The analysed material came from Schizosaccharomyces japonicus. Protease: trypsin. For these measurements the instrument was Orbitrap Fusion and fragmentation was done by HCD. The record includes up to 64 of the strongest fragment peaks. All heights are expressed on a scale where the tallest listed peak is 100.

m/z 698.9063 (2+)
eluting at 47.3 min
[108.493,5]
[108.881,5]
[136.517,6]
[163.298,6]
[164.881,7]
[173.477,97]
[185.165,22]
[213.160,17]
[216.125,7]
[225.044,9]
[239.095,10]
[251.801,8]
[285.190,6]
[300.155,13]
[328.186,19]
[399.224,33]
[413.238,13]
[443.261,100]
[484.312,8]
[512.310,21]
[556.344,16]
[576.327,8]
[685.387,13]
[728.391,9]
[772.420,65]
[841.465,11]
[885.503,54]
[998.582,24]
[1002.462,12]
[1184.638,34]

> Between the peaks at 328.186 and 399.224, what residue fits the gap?
gap=71.038; residue=alanine (A); residue mass=71.037

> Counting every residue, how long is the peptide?
The peptide is 13 residues long.

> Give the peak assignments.
y(4) at 443.261; y(5) +I at 556.344; y(6) +E at 685.387; y(7) +S at 772.420; y(8) +L at 885.503; y(9) +L at 998.582; b(2) +VI at 213.160; b(3) +D at 328.186; b(4) +A at 399.224; b(5) +L at 512.310; b(8) +LSE at 841.465; a(2) at 185.165; a(5) at 484.312; IDA internal at 300.155; IDAL internal at 413.238

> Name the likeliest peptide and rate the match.
VIDALLSEIPAQK (very strong, 99%)

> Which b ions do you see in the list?
b2, b3, b4, b5 and b8.

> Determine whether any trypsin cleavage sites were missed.
None present.